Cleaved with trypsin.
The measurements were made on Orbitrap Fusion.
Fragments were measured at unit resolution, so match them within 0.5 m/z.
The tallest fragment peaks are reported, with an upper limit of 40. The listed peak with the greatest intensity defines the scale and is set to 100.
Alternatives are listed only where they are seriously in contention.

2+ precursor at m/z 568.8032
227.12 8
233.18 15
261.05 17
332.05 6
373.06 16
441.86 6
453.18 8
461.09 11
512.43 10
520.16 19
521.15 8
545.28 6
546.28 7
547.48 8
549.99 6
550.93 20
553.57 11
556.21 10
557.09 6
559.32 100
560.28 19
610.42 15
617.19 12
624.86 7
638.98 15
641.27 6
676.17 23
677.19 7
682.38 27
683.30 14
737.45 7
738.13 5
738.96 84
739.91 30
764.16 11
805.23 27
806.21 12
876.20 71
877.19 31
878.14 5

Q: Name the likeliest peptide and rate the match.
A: LFAEGVFPEK
How sure: very high

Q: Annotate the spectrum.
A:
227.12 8 ?
233.18 15 a2
261.05 17 b2
332.05 6 b3
373.06 16 y3
441.86 6 ?
453.18 8 ?
461.09 11 b4
512.43 10 ?
520.16 19 y4
521.15 8 y4 13C
545.28 6 ?
546.28 7 ?
547.48 8 ?
549.99 6 ?
550.93 20 ?
553.57 11 ?
556.21 10 ?
557.09 6 ?
559.32 100 parent-H2O 2+
560.28 19 ?
610.42 15 ?
617.19 12 b6
624.86 7 ?
638.98 15 ?
641.27 6 ?
676.17 23 y6
677.19 7 y6 13C
682.38 27 ?
683.30 14 ?
737.45 7 ?
738.13 5 ?
738.96 84 ?
739.91 30 ?
764.16 11 b7
805.23 27 y7
806.21 12 y7 13C
876.20 71 y8
877.19 31 y8 13C
878.14 5 ?

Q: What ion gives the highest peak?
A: The ion at m/z 559.32 is parent-H2O 2+, corresponding to the whole peptide after loss of water.

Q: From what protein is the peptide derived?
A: Glycosyltransferase (KP509_29G011700, A0A8T2R6W3), residues 159 to 168.

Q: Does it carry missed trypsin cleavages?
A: It has none.

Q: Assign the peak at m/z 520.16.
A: The peak at m/z 520.16 is the ion y4, which here means the last 4 residues (FPEK), charge 1+.